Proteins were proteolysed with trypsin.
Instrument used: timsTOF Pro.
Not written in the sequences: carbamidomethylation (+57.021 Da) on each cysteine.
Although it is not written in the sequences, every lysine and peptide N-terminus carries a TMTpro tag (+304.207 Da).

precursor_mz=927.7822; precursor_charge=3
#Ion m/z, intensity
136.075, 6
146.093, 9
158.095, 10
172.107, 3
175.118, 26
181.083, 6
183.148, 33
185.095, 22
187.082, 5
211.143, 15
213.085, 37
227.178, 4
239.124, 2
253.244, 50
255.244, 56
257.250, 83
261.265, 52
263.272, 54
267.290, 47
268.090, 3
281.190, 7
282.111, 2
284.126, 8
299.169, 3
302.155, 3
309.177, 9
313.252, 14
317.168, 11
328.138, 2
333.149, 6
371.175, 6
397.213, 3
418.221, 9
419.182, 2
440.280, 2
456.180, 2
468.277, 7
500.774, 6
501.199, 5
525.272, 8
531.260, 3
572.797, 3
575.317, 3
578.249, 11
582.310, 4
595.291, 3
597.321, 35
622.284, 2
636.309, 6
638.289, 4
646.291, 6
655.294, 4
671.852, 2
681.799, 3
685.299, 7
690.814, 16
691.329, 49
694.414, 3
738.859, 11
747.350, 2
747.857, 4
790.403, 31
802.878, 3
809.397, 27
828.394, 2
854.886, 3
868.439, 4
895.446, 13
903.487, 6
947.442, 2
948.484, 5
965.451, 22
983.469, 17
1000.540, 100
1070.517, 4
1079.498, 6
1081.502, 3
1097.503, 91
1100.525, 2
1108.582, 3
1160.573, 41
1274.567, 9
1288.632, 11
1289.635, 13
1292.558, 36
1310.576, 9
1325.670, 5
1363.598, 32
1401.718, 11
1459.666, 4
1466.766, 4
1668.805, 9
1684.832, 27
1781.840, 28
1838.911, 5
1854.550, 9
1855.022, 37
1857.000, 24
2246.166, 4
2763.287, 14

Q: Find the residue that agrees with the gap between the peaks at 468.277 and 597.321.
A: A gap of 129.044 fits glutamate (E), residue mass 129.043.

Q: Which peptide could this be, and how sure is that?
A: YEPDSSNPDALQCPIVLCGWR, 99%

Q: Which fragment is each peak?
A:
ion	m/z
y1	175.118
y3	418.221
y4	578.249
y5	691.329
y6	790.403
y7	903.487
y8	1000.540
y8^2+	500.774
y9	1160.573
y10	1288.632
y11	1401.718
y14	1684.832
b1	468.277
b2	597.321
b4	809.397
b6	983.469
b7	1097.503
y1-NH3	158.095
y10-NH3^2+	636.309
y15-NH3	1781.840
b6-H2O	965.451
b7-H2O	1079.498
b9-NH3	1292.558
b10-NH3	1363.598
a1	440.280
internal PI-CO	183.148
internal PI	211.143
internal PD	213.085
internal PDA	284.126
internal CPI	371.175
internal PDALQC	685.299
Imm-Y	136.075
y10 13C	1289.635

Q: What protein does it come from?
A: tRNA (cytosine(34)-C(5))-methyltransferase (Nsun2, A0A8C2LF44), residues 657 to 677; the same sequence is also encoded elsewhere (other genes: 1).

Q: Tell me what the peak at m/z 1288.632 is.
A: m/z: 1288.632 | Ion: y10 | Description: the last 10 residues (QCPIVLCGWR), charge 1+

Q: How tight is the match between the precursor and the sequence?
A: Theoretical m/z = 927.7814, thus error = +0.9 ppm.